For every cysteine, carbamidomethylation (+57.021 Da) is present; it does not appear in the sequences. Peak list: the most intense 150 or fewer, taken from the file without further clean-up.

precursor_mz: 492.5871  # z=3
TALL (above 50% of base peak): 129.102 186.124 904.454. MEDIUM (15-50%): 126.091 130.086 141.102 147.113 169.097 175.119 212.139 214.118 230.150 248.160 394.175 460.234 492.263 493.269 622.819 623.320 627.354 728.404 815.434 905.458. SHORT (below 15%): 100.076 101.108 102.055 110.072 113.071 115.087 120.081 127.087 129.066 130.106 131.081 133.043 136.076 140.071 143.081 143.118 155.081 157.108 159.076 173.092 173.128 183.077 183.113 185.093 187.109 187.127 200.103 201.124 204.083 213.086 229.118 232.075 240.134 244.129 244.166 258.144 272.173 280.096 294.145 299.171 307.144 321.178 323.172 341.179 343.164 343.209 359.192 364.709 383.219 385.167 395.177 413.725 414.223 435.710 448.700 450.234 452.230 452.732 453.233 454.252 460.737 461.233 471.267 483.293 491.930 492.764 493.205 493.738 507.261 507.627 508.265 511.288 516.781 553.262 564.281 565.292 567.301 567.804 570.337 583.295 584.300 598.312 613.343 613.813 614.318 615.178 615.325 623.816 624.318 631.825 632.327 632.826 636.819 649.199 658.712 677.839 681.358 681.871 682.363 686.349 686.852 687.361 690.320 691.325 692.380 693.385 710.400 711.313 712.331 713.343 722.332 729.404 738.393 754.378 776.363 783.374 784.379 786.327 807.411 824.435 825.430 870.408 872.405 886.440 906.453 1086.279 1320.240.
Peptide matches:
* NVETKPDKGISCK - secure, 99%
PTMs: only the fixed ones; Monoisotopic mass: 1474.7450 Da; Precursor error: -3.7 ppm; Explained intensity: 47%; Backbone bonds with an ion: 12 of 12; Species: Homo sapiens
Assignments: 101.108 -> immonium K, 102.055 -> immonium E, 129.102 -> y1-H2O, 130.086 -> y1-NH3, 130.106 -> y1-H2O M+1, 133.043 -> immonium C(cam), 147.113 -> y1, 186.124 -> a2, 187.127 -> a2 M+1, 214.118 -> b2, 240.134 -> internal GIS-H2O, 258.144 -> internal GIS, 307.144 -> y2, 341.179 -> internal KPD, 343.164 -> b3, 359.192 -> internal ETK, 394.175 -> y3, 395.177 -> y3 M+1, 452.732 -> y8 2+, 453.233 -> y8 2+ M+1, 507.261 -> y4, 508.265 -> y9-NH3 2+, 511.288 -> internal PDKGI, 516.781 -> y9 2+, 564.281 -> y5, 567.301 -> y10 2+, 567.804 -> y10 2+ M+1, 622.819 -> y11-H2O 2+, 623.320 -> y11-H2O 2+ M+1, 623.816 -> y11-H2O 2+ M+2, 624.318 -> y11-H2O 2+ M+3, 631.825 -> y11 2+, 632.327 -> y11 2+ M+1, 632.826 -> y11 2+ M+2, 681.358 -> y12 2+, 692.380 -> y6, 693.385 -> y6 M+1, 807.411 -> y7, 886.440 -> y8-H2O, 904.454 -> y8, 905.458 -> y8 M+1

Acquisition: The sample material stems from Homo sapiens. The protease here was trypsin. Fragmentation technique: HCD.